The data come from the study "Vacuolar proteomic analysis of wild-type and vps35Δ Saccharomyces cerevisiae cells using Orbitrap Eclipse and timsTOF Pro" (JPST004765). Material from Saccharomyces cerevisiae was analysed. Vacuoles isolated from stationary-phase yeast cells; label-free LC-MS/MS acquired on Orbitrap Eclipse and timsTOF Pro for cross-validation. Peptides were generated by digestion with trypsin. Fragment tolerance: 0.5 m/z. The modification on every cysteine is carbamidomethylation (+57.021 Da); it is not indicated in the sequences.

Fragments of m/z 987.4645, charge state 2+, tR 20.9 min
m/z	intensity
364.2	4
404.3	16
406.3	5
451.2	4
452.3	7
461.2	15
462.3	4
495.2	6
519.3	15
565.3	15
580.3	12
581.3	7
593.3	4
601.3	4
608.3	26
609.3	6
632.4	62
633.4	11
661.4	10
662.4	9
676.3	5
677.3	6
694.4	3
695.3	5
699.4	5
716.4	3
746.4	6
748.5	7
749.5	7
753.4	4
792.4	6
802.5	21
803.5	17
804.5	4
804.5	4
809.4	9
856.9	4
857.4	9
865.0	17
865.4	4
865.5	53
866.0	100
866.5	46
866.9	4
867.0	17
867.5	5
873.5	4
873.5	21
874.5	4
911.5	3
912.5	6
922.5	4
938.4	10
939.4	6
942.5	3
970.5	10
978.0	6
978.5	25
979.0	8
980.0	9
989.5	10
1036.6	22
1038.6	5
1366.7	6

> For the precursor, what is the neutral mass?
The m/z less the proton mass (1.00728), all multiplied by 2, is 1972.914 Da.

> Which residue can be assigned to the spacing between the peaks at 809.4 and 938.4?
That is a gap of 129.0, so it matches glutamate (E) (residue mass 129.0).

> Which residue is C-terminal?
The residue is lysine (K).

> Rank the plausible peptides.
#1 MITDFSNEYAGILDGEAK (99%)

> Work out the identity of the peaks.
y6 (632.4), y16²⁺ (865.5), b5 (608.3), parent-H2O²⁺ (978.5), y10 (1036.6), y8 (802.5), y9 (873.5), y4 (404.3), b4 (461.2), y5 (519.3), a5 (580.3), y6 13C (633.4), b8 (938.4), b7 (809.4), b8 13C (939.4), y13 (1366.7), b7-NH3 (792.4), b5 13C (609.3), b6-H2O (677.3), b6 (695.3), b4 13C (462.3), y9 13C (874.5)

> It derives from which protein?
Vacuolar protein sorting-associated protein 1 (VPS1, P21576), residues 371 to 388.